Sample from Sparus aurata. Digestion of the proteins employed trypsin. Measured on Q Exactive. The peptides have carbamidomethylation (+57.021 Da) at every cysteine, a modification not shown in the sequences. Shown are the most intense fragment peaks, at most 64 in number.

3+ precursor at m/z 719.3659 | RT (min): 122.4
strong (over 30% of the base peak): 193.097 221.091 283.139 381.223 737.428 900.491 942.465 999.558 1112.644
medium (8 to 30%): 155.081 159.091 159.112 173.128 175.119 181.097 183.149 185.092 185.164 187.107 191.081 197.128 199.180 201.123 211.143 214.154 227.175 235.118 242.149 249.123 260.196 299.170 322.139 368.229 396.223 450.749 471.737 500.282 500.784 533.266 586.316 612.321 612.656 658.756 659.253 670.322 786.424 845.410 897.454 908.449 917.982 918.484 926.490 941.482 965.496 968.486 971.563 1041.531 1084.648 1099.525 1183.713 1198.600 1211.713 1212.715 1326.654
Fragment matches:
  533.27 y5
  670.32 y6
  897.45 y8
  968.49 y9
  1099.53 y10
  1198.60 y11
  1326.65 y12
  917.98 y17²⁺
  612.32 y17³⁺
  221.09 b2
  322.14 b3
  187.11 y2-NH3
  1041.53 y19-NH3²⁺
  193.10 a2
  283.14 int(PGQ)
  299.17 int(GQI)
  396.22 int(PGQI)
  612.66 y17³⁺ isotope
  918.48 y17²⁺ isotope
Ranking:
1. GYTPGQIIQVMANIHNQSGK, 0.90
PTMs: none | Formula: C93H150N28O29S | Precursor mass error: -4.0 ppm | Share of listed intensity explained: 29% | Cleavages seen: 9 of 19 | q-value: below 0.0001 | Protein's organism: Sparus aurata | Observed mass: 2155.076 Da | Residues the ladder does not order: G1-Y2, P4-I8, N13-I14, N16-K20
Further peaks fit a co-eluting peptide: LRLPAGEYVIVPSTFEPHK [z=3] - y3 381.22, b7 737.43, y7 845.41, b8 900.49, y8 942.47, b9 999.56, b10 1112.64, b11 1211.71